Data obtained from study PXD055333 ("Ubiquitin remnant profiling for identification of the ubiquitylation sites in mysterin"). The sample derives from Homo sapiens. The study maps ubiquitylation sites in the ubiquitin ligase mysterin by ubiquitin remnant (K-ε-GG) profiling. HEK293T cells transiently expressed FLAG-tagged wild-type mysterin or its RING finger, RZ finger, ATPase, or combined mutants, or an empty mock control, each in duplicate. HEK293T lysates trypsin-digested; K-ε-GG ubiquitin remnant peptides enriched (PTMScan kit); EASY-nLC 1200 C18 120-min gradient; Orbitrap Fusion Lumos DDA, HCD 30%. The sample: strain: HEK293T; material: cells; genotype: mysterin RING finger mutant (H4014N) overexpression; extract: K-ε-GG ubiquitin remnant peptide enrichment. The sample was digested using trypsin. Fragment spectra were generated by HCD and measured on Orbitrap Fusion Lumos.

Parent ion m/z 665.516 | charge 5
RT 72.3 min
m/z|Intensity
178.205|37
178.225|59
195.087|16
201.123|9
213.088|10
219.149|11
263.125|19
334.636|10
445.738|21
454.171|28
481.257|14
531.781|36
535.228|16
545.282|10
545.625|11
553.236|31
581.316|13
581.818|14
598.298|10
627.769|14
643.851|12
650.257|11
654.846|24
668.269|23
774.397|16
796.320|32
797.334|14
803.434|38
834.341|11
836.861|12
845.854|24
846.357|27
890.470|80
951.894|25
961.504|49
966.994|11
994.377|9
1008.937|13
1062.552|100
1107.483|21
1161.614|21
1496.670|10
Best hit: GHGDSVDQLC[Carbamidomethyl]WHPSNPDLFVTASGDK[GG]TIR
ID confidence: 99%
Formula: C142H215N43O48S | Bond coverage: 14 of 28 | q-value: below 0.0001 | Protein: THO complex subunit 3 (THOC3, Q96J01) | Location: 97-125 | Species: Homo sapiens | Measured neutral mass: 3322.544 Da | Order taken from the database: G1-H2, G3-S5, L9-C10, W11-N15, P16-D17, G24-R29
Fragment matches: 1062.55 [y9], 890.47 [y7], 961.50 [y8], 803.43 [y6], 531.78 [y9++], 796.32 [b8], 553.24 [b6], 454.17 [b5], 846.36 [b15++ 13C], 951.89 [b17++], 654.85 [y11++], 845.85 [b15++], 668.27 [b7], 1161.61 [y10], 445.74 [y7++], 535.23 [b10++], 195.09 [b2], 581.82 [y10++ 13C], 481.26 [y8++], 581.32 [y10++], 650.26 [b7-H2O], 334.64 [b7++], 213.09 [int(PD)], 545.28 [y14+++], 201.12 [int(VT)]